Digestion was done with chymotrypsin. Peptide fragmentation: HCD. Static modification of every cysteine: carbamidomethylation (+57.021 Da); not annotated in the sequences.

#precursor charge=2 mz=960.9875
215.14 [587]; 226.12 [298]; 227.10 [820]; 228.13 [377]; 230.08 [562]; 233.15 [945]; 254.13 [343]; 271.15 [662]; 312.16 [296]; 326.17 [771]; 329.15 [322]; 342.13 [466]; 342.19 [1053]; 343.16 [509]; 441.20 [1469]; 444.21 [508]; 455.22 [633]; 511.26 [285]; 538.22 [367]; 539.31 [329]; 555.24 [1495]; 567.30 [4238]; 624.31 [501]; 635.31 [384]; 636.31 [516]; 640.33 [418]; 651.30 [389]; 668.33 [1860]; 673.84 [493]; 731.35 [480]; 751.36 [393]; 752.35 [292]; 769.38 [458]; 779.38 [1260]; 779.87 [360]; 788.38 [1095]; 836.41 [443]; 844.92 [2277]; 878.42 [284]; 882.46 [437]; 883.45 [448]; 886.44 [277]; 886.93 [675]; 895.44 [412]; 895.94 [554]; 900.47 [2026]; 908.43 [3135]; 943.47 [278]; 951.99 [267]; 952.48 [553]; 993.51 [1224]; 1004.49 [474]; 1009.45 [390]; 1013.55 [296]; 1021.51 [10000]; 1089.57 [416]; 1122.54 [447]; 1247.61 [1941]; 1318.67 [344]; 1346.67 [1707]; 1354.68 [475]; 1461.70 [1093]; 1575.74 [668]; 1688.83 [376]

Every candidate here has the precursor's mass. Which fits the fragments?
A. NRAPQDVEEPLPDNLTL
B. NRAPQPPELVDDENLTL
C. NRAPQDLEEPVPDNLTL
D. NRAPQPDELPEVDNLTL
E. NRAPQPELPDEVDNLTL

D (NRAPQPDELPEVDNLTL). Ion matches (b and y): 14 for A, 12 for B, 14 for C, 22 for D and 16 for E.

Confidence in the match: 99%
Explained peaks: 215.14 y2-H2O; 226.12 internal-PQ; 227.10 internal-PE; 228.13 internal-NL; 230.08 internal-DN; 233.15 y2; 254.13 b2-NH3; 271.15 b2; 326.17 internal-PEV; 329.15 internal-VDN; 342.13 internal-PDE; 342.19 b3; 343.16 internal-DNL; 441.20 internal-PEVD; 444.21 internal-DNLT; 455.22 internal-PDEL; 511.26 b9 2+; 539.31 a5; 555.24 internal-PEVDN; 567.30 b5; 624.31 b11 2+; 668.33 internal-PEVDNL; 673.84 b12 2+; 731.35 b13 2+; 779.38 b7; 779.87 b14-NH3 2+; 788.38 b14 2+; 836.41 b15-NH3 2+; 844.92 b15 2+; 882.46 y8-H2O; 883.45 y8-NH3; 886.44 b16-H2O 2+; 886.93 b16-NH3 2+; 895.44 b16 2+; 895.94 b16 2+ isotope; 900.47 y8; 908.43 b8; 951.99 precursor-H2O 2+; 952.48 precursor-NH3 2+; 993.51 a9; 1004.49 b9-NH3; 1013.55 y9; 1021.51 b9; 1247.61 b11; 1318.67 a12; 1346.67 b12; 1354.68 y12; 1461.70 b13; 1575.74 b14; 1688.83 b15